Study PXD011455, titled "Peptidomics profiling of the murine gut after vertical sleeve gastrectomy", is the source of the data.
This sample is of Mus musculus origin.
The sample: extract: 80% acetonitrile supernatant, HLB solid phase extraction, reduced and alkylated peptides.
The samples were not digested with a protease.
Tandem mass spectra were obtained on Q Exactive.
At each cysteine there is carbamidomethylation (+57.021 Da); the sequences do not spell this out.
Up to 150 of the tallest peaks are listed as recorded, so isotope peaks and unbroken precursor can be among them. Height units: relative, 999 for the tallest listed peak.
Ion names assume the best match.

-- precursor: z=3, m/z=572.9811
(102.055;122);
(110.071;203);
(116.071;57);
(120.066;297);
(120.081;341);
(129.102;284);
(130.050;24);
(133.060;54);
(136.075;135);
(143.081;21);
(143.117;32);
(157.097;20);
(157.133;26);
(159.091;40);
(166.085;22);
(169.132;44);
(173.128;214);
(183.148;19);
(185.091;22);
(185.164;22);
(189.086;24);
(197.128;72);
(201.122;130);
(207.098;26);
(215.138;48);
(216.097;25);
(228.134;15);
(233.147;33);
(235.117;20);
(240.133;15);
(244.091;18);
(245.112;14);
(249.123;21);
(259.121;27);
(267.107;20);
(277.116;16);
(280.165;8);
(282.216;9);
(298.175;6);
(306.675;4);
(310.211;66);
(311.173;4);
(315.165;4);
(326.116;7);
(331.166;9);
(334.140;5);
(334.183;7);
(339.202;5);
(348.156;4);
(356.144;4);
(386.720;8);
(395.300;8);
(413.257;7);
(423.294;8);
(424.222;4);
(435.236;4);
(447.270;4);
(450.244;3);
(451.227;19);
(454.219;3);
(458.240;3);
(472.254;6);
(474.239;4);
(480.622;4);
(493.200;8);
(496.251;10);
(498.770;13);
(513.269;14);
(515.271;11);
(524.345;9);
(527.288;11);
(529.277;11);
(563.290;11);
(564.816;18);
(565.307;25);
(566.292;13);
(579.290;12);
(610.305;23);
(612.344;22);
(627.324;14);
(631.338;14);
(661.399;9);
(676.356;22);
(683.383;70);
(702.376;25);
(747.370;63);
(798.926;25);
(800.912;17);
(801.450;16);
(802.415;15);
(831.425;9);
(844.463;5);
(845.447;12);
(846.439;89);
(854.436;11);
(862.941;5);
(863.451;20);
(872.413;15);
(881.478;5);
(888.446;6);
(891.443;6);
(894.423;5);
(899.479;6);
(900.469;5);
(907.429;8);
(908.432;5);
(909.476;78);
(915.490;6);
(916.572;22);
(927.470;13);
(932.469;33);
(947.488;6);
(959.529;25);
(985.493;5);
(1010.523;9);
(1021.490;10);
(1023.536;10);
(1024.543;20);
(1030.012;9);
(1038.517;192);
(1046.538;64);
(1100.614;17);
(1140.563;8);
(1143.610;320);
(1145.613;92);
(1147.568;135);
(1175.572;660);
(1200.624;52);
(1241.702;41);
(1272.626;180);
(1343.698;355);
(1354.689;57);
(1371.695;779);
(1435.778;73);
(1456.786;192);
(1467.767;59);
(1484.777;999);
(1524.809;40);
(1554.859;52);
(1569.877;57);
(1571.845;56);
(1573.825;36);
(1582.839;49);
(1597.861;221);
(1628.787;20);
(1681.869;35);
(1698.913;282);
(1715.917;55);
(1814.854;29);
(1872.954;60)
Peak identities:
m/z 120.066: y1
m/z 233.147: y2
m/z 244.091: b2
m/z 513.269: b4
m/z 612.344: b5
m/z 306.675: b5(2+)
m/z 683.383: b6
m/z 909.476: b8
m/z 1038.517: b9
m/z 1175.572: b10
m/z 1272.626: b11
m/z 1371.695: b12
m/z 1484.777: b13
m/z 1597.861: b14
m/z 102.055: y1-H2O
m/z 215.138: y2-H2O
m/z 524.345: y5-H2O
m/z 661.399: y6-H2O
m/z 496.251: b4-NH3
m/z 1021.490: b9-NH3
m/z 579.290: b10-H2O(2+)
m/z 1467.767: b13-NH3
m/z 216.097: a2
m/z 881.478: a8
m/z 1010.523: a9
m/z 1343.698: a12
m/z 1456.786: a13
m/z 169.132: internal-PV-CO
m/z 197.128: internal-PV
m/z 235.117: internal-HP
m/z 267.107: internal-EH
m/z 310.211: internal-PVL
m/z 334.183: internal-HPV
m/z 356.144: internal-PEE
m/z 423.294: internal-PVLL
m/z 447.270: internal-HPVL
m/z 493.200: internal-PEEH
m/z 110.071: Imm-H
Assignment: NELRVAPEEHPVLLT
Confidence: confident
Calculated monoisotopic mass: 1715.9206 Da; Explained intensity: 54%; Backbone bonds with an ion: 11 of 14; Precursor neutral mass: 1715.921 Da